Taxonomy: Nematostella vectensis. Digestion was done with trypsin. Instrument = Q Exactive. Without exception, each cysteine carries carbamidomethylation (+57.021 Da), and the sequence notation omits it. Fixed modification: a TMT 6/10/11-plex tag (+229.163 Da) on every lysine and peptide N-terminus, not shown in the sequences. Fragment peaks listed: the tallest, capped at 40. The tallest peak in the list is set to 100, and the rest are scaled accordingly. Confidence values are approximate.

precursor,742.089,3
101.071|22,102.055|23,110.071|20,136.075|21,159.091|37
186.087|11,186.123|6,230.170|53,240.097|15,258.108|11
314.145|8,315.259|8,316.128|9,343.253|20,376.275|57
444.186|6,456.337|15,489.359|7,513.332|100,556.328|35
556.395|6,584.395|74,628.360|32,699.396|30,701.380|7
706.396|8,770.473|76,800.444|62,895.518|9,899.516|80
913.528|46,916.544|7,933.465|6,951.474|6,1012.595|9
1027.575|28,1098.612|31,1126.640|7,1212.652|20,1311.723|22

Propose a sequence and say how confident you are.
{"LLGAWEQANVLTADHK": 0.99}

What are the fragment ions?
immonium Q = 101.071, immonium E = 102.055, immonium H = 110.071, immonium W = 159.091, int. AN = 186.087, cleaved tag = 230.170, int. EQ-H2O = 240.097, int. EQ = 258.108, int. QAN = 314.145, a1 = 315.259, int. WE = 316.128, b1 = 343.253, y1 = 376.275, int. WEQ = 444.186, b2 = 456.337, y2 = 513.332, b4 = 584.395, y3 = 628.360, y4 = 699.396, b5 = 770.473, y5 = 800.444, y6-H2O = 895.518, b6 = 899.516, y6 = 913.528, y7 = 1012.595, b7 = 1027.575, b8 = 1098.612, y8 = 1126.640, b9 = 1212.652, b10 = 1311.723

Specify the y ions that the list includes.
y1, y2, y3, y4, y5, y6, y7 and y8.

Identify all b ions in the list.
b1, b2, b4, b5, b6, b7, b8, b9 and b10.